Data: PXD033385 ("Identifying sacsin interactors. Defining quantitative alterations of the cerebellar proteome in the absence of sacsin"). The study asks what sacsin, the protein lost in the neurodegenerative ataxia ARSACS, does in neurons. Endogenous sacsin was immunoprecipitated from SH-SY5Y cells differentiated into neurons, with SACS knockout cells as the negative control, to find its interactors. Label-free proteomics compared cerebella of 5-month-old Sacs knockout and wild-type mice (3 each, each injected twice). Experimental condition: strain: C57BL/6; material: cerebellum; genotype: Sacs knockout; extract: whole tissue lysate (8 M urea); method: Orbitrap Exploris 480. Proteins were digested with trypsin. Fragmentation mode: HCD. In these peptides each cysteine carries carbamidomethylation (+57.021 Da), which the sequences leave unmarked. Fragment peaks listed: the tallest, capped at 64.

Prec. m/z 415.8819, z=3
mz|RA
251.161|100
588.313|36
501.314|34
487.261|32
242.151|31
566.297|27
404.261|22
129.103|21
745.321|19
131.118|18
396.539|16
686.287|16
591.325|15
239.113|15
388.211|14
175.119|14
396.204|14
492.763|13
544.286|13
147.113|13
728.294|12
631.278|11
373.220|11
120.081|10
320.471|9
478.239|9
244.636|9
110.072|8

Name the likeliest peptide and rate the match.
NFRPDDPTRK
ID confidence: 0.99

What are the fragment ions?
147.113 y1
404.261 y3
501.314 y4
251.161 y4++
492.763 y8++
566.297 y9++
745.321 b6
129.103 y1-H2O
242.151 y4-H2O++
728.294 b6-NH3
120.081 Imm-F

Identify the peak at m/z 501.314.
m/z 501.314 = y4; the last 4 residues (PTRK), charge 1+.

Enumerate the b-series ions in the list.
b6.

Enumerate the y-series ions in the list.
y1, y3, y4, y8 and y9.

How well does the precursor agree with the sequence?
Calculated m/z: 415.8827; error: -1.9 ppm.